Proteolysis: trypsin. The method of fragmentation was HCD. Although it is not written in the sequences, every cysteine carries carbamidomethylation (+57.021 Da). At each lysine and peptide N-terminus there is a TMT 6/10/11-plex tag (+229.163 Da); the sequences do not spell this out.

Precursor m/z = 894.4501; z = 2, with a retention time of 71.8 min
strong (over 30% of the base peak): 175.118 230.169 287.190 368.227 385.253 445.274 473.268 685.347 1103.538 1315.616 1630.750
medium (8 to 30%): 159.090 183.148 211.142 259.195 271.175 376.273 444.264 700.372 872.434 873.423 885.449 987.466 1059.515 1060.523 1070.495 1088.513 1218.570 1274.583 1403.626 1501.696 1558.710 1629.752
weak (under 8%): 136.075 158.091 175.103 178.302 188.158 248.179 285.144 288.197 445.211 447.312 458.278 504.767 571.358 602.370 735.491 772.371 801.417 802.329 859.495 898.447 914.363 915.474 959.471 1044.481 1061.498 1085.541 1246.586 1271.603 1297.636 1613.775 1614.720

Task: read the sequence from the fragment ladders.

The neutral mass of the precursor (m/z 894.4501, 2+) is 1786.886 Da.

Start at 19.018 (water plus a proton) and follow the y series from the C-terminus:
y1 175.118: +156.100 = R
y3 385.253: +210.135 = a gap that may be L/I + P (this step gives no order)
y5 700.372: +315.119 = a gap that may be E + W (this step gives no order)
y6 801.417: +101.045 = T
y? 1103.538: +302.121 = a gap of unknown composition
y? 1218.570: +115.032 = D
y? 1315.616: +97.046 = P
y? 1501.696: +186.080 = W
From the final y ion to the full peptide (MH+): 286.20 = G with the terminal +229.16

From the N-terminus, the b series, with one proton (1.007) as its origin:
b1 287.190: +286.183 = G with the terminal +229.16
b2 473.268: +186.078 = W
b4 685.347: +212.079 = a gap that may be D + P (this step gives no order)
b5 772.371: +87.024 = S
b6 873.423: +101.052 = T
b7 987.466: +114.043 = N
b8 1088.513: +101.047 = T
b9 1274.583: +186.070 = W
b10 1403.626: +129.043 = E
b12 1613.775: +210.149 = a gap that may be L/I + P (this step gives no order)
Going from the last b ion to the whole peptide (MH+ minus water): 156.11 = R

From these steps alone: GWPDSTNTWE{210.149}R.

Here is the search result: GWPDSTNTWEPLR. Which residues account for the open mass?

- PL: calculated 210.137, observed 210.149
The peptide's calculated mass is 1786.884 Da.

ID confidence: secure
Ions assigned: y1-17 = 158.091; imm(W) = 159.090; y1 = 175.118; int(PL-28) = 183.148; int(PL) = 211.142; cleaved tag = 230.169; a1 = 259.195; y2-17 = 271.175; b1 = 287.190; y3-17 = 368.227; y3 = 385.253; a2 = 445.274; b2 = 473.268; b4 = 685.347; y5 = 700.372; b5 = 772.371; y6 = 801.417; b6 = 873.423; a7 = 959.471; b7 = 987.466; a8 = 1060.523; b8-18 = 1070.495; b8 = 1088.513; y9 = 1103.538; y10 = 1218.570; b9 = 1274.583; y11 = 1315.616; b10 = 1403.626; y12 = 1501.696; b12 = 1613.775